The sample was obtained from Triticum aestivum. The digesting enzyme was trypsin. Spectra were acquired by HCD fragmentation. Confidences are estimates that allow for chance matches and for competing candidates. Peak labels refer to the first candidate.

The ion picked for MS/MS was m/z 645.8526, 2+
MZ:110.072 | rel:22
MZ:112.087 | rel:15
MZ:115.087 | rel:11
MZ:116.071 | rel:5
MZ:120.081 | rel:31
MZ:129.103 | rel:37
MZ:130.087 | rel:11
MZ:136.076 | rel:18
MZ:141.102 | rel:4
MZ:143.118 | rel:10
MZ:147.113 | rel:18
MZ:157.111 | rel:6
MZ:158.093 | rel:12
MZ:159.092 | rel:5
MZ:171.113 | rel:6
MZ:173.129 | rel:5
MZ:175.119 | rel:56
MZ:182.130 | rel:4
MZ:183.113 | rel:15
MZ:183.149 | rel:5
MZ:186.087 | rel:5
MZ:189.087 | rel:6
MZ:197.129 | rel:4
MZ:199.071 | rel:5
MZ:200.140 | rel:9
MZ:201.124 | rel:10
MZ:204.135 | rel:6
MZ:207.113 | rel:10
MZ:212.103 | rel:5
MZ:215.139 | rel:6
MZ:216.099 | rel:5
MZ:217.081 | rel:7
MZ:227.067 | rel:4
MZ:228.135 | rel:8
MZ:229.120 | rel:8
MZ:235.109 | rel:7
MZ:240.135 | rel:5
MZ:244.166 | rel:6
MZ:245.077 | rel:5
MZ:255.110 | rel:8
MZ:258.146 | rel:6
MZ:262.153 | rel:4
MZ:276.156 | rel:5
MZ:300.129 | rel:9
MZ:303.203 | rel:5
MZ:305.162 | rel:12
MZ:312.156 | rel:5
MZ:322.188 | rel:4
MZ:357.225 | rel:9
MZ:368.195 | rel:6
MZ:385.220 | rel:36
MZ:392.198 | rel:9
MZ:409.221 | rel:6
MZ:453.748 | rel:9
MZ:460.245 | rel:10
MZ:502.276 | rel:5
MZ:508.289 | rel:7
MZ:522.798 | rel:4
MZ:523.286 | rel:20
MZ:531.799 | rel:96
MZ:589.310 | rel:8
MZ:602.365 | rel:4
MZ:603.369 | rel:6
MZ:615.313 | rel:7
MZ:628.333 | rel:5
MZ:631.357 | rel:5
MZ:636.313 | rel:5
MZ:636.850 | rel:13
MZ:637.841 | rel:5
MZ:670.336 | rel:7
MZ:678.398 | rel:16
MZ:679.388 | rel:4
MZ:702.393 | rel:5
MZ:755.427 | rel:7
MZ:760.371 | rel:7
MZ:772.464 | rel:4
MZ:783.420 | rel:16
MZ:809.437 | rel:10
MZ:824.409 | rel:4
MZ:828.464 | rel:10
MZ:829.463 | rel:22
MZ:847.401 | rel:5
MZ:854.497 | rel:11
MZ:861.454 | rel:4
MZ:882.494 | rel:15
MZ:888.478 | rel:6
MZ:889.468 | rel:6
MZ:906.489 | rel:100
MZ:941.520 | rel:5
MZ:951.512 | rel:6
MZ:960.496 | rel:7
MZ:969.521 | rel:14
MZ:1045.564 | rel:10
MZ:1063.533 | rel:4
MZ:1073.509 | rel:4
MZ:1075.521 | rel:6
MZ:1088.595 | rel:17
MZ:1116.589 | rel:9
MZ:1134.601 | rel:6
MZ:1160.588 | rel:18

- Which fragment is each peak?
  - 175.12: y1
- 322.19: y2
- 409.22: y3
- 508.29: y4
- 678.40: y6
- 809.44: y7
- 906.49: y8
- 453.75: y8++
- 531.80: y9++
- 589.31: y10++
- 229.12: b2
- 385.22: b3
- 670.34: b6
- 783.42: b7
- 882.49: b8
- 969.52: b9
- 1116.59: b10
- 158.09: y1-NH3
- 305.16: y2-NH3
- 392.20: y3-NH3
- 888.48: y8-H2O
- 889.47: y8-NH3
- 1045.56: y9-NH3
- 522.80: y9-H2O++
- 523.29: y9-NH3++
- 1160.59: y10-NH3
- 368.20: b3-NH3
- 951.51: b9-H2O
- 201.12: a2
- 357.23: a3
- 755.43: a7
- 854.50: a8
- 1088.60: a10
- 636.85: p-H2O++
- 143.12: internal-GI-CO
- 171.11: internal-GI
- 207.11: internal-SF-CO
- 235.11: internal-SF
- 112.09: imm(R-NH3)
- 120.08: imm(F)

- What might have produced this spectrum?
  IDRPMGIVSFR - very strong